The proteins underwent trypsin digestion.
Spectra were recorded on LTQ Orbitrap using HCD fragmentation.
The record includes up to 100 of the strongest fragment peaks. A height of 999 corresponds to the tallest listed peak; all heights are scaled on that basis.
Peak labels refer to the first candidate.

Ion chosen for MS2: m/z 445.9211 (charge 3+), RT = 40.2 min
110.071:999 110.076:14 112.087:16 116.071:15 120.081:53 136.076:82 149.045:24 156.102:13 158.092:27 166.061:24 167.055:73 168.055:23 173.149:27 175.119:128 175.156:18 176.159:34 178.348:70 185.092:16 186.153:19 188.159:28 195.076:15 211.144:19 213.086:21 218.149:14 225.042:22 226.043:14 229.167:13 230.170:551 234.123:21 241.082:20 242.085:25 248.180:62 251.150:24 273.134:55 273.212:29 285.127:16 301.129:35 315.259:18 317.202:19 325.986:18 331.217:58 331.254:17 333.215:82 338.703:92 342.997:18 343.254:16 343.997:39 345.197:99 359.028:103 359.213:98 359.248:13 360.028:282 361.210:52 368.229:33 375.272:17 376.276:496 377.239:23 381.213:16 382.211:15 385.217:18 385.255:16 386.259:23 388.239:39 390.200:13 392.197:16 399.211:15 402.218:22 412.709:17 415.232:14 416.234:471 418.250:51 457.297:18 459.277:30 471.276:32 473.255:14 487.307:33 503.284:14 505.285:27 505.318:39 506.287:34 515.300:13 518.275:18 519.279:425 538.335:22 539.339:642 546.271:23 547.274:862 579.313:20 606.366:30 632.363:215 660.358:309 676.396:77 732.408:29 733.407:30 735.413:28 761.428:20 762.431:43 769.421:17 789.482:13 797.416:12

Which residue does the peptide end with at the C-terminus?
The residue is lysine (K).

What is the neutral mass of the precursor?
That works out to 1334.741 Da: (m/z − 1.00728) × 3.

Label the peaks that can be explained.
376.28 [y1], 539.34 [y2], 676.40 [y3], 338.70 [y3²⁺], 789.48 [y4], 359.21 [b1], 416.23 [b2], 547.27 [b3], 660.36 [b4], 797.42 [b5], 399.21 [b5²⁺], 359.25 [y1-NH3], 331.22 [a1], 388.24 [a2], 519.28 [a3], 632.36 [a4], 769.42 [a5], 251.15 [int(LH)], 273.13 [int(HY-CO)], 301.13 [int(HY)], 110.07 [immonium H], 136.08 [immonium Y], 230.17 [cleaved tag]

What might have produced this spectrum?
(tmt)-EGMLHYK(tmt)
Match confidence: 99%
Other possibilities: none

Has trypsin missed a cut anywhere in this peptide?
There are none.

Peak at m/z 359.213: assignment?
m/z 359.213 is due to b1, that is, the first residue (E), charge 1+.

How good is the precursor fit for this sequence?
Calculated m/z: 445.9214; error: -0.6 ppm.